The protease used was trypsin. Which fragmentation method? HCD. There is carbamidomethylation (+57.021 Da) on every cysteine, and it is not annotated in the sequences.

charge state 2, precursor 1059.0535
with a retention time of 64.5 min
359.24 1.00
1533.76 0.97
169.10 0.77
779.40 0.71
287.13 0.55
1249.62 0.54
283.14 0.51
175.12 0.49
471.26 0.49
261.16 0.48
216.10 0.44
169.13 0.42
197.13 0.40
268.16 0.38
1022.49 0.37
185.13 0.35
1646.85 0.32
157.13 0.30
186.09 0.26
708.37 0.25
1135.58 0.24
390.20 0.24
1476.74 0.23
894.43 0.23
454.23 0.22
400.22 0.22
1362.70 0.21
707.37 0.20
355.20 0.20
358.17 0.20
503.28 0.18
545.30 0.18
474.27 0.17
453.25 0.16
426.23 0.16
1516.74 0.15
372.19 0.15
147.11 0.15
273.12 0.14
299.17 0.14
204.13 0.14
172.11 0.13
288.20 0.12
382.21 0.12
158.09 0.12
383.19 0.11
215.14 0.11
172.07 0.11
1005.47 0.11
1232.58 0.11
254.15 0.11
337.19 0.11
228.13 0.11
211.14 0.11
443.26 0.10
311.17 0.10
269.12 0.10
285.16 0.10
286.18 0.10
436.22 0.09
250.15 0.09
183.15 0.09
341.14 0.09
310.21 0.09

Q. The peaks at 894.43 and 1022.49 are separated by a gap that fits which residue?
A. The two peaks differ by 128.06; this matches glutamine (Q), residue mass 128.06.

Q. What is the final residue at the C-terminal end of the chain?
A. Arginine, written R.

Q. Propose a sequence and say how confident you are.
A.
  ALTNAIGNLNIQDAYADALR | very strong

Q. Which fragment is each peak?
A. 175.12 [y1] | 288.20 [y2] | 359.24 [y3] | 474.27 [y4] | 545.30 [y5] | 708.37 [y6] | 779.40 [y7] | 894.43 [y8] | 1022.49 [y9] | 1135.58 [y10] | 1249.62 [y11] | 1362.70 [y12] | 1476.74 [y13] | 1533.76 [y14] | 1646.85 [y15] | 185.13 [b2] | 286.18 [b3] | 400.22 [b4] | 471.26 [b5] | 158.09 [y1-NH3] | 1232.58 [y11-NH3] | 1516.74 [y14-NH3] | 268.16 [b3-H2O] | 382.21 [b4-H2O] | 383.19 [b4-NH3] | 453.25 [b5-H2O] | 454.23 [b5-NH3] | 157.13 [a2] | 443.26 [a5] | 172.07 [int. GN] | 186.09 [int. NA] | 197.13 [int. LT-H2O] | 215.14 [int. LT] | 216.10 [int. TN] | 228.13 [int. NL] | 269.12 [int. TNA-H2O] | 285.16 [int. IGN] | 287.13 [int. TNA] | 299.17 [int. NAI]

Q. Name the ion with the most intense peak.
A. The annotation at m/z 359.24 is y3, which stands for the last 3 residues (ALR), charge 1+.

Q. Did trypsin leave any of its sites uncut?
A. Count: 0.

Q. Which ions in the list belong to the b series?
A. b2, b3, b4 and b5.